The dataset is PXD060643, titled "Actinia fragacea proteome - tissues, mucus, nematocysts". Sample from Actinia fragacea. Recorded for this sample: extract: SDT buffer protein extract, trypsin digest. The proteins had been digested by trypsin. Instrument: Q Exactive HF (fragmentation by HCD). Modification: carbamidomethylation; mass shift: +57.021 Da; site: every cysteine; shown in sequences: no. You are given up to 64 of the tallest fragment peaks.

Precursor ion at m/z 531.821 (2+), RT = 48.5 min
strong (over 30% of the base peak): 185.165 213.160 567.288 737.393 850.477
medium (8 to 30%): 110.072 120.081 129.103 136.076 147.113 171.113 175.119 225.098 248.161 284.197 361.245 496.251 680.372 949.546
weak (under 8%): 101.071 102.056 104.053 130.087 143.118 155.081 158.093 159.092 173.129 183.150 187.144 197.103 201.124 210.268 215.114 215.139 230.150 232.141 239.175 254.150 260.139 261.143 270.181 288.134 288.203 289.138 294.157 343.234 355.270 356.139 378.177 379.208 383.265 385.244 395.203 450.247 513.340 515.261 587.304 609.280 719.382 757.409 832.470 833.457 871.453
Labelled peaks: 175.119 [y1 +R] | 232.141 [y2 +G] | 395.203 [y3 +Y] | 496.251 [y4 +T] | 567.288 [y5 +A] | 680.372 [y6 +L] | 737.393 [y7 +G] | 850.477 [y8 +L] | 949.546 [y9 +V] | 213.160 [b2 +IV] | 383.265 [b4 +LG] | 158.093 [y1-NH3] | 215.114 [y2-NH3] | 378.177 [y3-NH3] | 719.382 [y7-H2O] | 832.470 [y8-H2O] | 833.457 [y8-NH3] | 185.165 [a2] | 355.270 [a4] | 143.118 [LG-CO internal] | 171.113 [LG internal] | 270.181 [VLG internal] | 284.197 [LGL internal] | 136.076 [Imm-Y]
Peptide call: IVLGLATYGR
Probability: 99%
Other possibilities: none found
PTMs: none | Elemental formula: C49H83N13O13 | Calculated monoisotopic mass: 1061.6233 Da | Share of listed intensity explained: 68% | Bonds covered: 9 of 9 | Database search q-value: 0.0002 | Source protein: Acidic mammalian chitinase-like (LOC116305530, A0A6P8IZG9) | Protein positions: 540-549 | Residues the ladder does not order: none